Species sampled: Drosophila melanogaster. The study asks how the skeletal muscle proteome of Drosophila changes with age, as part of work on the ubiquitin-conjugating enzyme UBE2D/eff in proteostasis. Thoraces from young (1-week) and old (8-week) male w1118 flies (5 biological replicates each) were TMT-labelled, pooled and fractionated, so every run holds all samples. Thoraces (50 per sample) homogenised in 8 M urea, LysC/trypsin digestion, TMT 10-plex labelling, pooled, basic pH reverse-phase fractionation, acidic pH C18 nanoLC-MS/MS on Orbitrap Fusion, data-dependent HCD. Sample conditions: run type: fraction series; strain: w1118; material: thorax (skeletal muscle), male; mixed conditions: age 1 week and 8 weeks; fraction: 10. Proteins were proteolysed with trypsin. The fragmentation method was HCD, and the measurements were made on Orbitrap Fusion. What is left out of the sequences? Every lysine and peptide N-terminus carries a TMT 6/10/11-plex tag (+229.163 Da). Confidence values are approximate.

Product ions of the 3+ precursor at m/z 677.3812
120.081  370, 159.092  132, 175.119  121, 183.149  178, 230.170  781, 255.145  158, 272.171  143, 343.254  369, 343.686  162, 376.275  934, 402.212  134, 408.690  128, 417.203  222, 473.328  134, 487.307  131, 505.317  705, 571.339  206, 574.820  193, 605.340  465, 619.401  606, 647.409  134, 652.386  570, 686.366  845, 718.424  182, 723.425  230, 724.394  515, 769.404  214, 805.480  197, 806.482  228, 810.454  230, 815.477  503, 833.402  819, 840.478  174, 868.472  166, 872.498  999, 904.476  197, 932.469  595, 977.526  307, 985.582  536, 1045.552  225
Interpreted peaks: {"y1 +R": 175.119, "y2 +P": 272.171, "y5 +SVF": 605.340, "y6 +I": 718.424, "y7 +P": 815.477, "y8 +G": 872.498, "y9 +I": 985.582, "b1 +L": 343.254, "b3 +NN": 571.339, "b4 +D": 686.366, "b5 +M[Oxidation]": 833.402, "b6 +V": 932.469, "b7 +L": 1045.552, "y2-NH3": 255.145, "y3-NH3": 402.212, "b5-CH4SO": 769.404, "b6-CH4SO": 868.472, "a6": 904.476, "imm F": 120.081, "whole tag": 230.170}
Call: LNNDM[Oxidation]VLIGPISVFPR, 99%
Chemical formula: C89[13C]4H153N22[15N]O25S; Theoretical neutral mass: 2029.1233 Da; Bond coverage: 12 of 15; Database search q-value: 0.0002; Protein match: NADH dehydrogenase [ubiquinone] 1 alpha subcomplex assembly factor 3 (NdufAF3, Q9W1H9); Measured neutral mass: 2029.122 Da